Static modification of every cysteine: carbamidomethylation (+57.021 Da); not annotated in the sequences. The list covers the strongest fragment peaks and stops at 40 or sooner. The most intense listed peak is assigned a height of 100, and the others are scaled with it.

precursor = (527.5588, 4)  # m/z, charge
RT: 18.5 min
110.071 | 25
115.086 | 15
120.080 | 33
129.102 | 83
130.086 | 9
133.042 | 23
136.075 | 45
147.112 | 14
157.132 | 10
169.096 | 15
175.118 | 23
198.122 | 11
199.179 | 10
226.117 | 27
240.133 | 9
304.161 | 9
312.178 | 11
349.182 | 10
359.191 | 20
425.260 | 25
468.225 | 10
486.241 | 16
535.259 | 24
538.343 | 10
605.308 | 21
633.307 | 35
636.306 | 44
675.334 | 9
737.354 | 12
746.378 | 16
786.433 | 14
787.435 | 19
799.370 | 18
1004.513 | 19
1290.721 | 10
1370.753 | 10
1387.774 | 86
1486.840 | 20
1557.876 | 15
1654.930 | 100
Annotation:
y1	175.118
y2	312.178
y3	425.260
y4	538.343
y11	1290.721
y12	1387.774
y13	1486.840
y14	1557.876
y15	1654.930
y12-NH3	1370.753
imm(H)	110.071
Interpretation: VKPQPAVPPRPSSDLILHR - 99%
Modified residues: none | Molecular formula: C95H159N29O25 | Calculated monoisotopic mass: 2106.2062 Da | Error: -0.0 ppm | Share of listed intensity explained: 36% | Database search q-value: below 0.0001 | Protein match: Neutrophil cytosol factor 1 (Ncf1, Q09014) | Taxon: Mus musculus | Neutral mass: 2106.206 Da

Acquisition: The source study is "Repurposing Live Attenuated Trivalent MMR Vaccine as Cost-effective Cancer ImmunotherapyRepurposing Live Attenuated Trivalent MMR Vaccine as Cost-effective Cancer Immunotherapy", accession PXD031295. Sample from Mus musculus. Sample details: strain: Hepa 1-6 syngeneic tumor; material: tumor tissue, formalin-fixed paraffin-embedded. The protease here was trypsin. MS used: Orbitrap Exploris 480.